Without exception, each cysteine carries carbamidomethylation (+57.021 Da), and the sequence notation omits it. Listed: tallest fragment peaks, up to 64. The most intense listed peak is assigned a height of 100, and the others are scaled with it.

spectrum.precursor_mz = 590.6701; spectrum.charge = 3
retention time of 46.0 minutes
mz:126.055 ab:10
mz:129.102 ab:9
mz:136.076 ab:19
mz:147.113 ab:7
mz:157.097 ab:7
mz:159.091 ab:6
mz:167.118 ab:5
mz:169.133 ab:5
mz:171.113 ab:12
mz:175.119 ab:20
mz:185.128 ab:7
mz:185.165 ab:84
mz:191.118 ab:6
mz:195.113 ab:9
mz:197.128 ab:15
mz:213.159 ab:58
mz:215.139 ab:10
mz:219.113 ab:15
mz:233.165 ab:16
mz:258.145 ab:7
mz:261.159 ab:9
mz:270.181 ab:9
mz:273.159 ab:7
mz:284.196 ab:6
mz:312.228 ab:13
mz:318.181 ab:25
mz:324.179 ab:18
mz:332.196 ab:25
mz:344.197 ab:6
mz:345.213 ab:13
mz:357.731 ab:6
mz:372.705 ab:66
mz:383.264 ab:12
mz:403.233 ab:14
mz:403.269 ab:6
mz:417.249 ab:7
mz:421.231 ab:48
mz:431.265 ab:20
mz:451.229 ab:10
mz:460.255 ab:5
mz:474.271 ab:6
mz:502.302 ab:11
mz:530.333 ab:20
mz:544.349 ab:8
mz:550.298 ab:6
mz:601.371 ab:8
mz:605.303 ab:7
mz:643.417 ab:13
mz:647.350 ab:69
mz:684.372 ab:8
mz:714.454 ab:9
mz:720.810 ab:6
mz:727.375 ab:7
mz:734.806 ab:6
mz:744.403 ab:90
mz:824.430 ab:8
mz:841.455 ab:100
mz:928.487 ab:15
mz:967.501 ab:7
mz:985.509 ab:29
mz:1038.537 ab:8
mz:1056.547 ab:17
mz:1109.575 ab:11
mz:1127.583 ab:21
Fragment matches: 167.118 [internal PP-CO], 169.133 [internal PV-CO], 171.113 [internal VA], 175.119 [y1], 185.128 [internal IA], 185.165 [a2], 191.118 [internal AF-CO], 195.113 [internal PP], 197.128 [internal PV], 213.159 [b2], 219.113 [internal AF], 233.165 [internal FI-CO], 261.159 [internal FI], 270.181 [internal VVA], 312.228 [b3], 318.181 [internal VAF], 324.179 [y5++], 332.196 [internal AFI], 344.197 [internal PVF], 372.705 [y6++], 383.264 [b4], 403.233 [internal AFIA], 417.249 [internal VVAF], 421.231 [y7++], 431.265 [internal VAFI], 451.229 [y3], 530.333 [b5], 550.298 [y4], 643.417 [b6], 647.350 [y5], 714.454 [b7], 727.375 [y6-NH3], 744.403 [y6], 824.430 [y7-NH3], 841.455 [y7], 928.487 [y8], 967.501 [y9-H2O], 985.509 [y9], 1038.537 [y10-H2O], 1056.547 [y10], 1109.575 [y11-H2O], 1127.583 [y11]
Proposed peptide: IVVAFIAAGSPPPVFER
Probability: 99%
Elemental formula: C85H132N20O21; Monoisotopic mass: 1768.9876 Da; Matched intensity: 84%; Taxon: Methanothermobacter thermautotrophicus; Precursor neutral mass: 1768.988 Da; Order not shown by the fragments: I1-V2, F15-E16

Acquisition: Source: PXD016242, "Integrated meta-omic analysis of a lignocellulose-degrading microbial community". Experimental condition: organism: SEM1b microbial consortium (Ruminiclostridium thermocellum, Coprothermobacter proteolyticus, Methanothermobacter thermautotrophicus and others); material: cells from culture; medium: spruce cellulose medium; time: 13 h. The protein sample was treated with trypsin for digestion. Mass spectrometer Q Exactive, fragmentation HCD.